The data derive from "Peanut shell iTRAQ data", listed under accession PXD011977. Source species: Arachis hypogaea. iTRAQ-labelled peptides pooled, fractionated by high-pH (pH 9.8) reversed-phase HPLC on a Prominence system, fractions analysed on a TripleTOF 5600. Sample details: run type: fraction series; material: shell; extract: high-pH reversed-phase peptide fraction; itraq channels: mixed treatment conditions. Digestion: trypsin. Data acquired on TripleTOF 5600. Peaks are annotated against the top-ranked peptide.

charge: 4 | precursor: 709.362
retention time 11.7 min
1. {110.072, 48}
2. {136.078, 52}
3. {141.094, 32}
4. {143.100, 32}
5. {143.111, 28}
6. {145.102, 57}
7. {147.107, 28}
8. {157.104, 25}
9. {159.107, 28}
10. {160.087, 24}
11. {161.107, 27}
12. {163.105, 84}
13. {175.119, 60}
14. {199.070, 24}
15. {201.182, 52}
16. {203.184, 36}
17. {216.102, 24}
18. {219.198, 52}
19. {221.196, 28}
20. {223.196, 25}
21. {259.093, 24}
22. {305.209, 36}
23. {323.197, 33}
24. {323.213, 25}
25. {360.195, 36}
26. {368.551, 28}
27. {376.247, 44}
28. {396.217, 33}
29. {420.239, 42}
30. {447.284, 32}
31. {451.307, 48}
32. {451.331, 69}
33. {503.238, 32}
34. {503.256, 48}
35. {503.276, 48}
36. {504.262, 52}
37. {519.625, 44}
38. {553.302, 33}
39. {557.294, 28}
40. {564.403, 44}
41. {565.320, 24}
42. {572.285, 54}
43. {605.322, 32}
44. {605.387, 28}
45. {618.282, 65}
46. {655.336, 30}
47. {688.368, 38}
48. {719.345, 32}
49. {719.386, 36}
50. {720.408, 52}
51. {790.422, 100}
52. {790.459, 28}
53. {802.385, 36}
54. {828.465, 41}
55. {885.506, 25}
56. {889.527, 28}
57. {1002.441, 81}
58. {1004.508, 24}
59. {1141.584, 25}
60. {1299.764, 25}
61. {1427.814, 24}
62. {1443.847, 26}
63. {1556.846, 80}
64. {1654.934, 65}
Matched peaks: 110.072 -> imm. H, 175.119 -> y1, 305.209 -> intact tag, 368.551 -> b4(3+), 420.239 -> b1, 503.256 -> y5, 519.625 -> b8(3+), 557.294 -> b2, 618.282 -> y6, 828.465 -> b9(2+), 1002.441 -> y10-CH4SO, 1299.764 -> b6, 1427.814 -> b7, 1556.846 -> b8
Sequences that fit:
  (itraq8)-DHNK(itraq8)PVQEVIAEM(ox)TN(deam)GGVDR: 98%
Modifications: an iTRAQ 8-plex tag on the N-terminus, an iTRAQ 8-plex tag on K4, oxidation on M13 and deamidation on N15 | Theoretical neutral mass: 2833.4490 Da | Matched intensity: 26% | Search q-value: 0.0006 | Order not fixed by the main ion series: N3-K4, P5-V6, I10-T14, G16-D19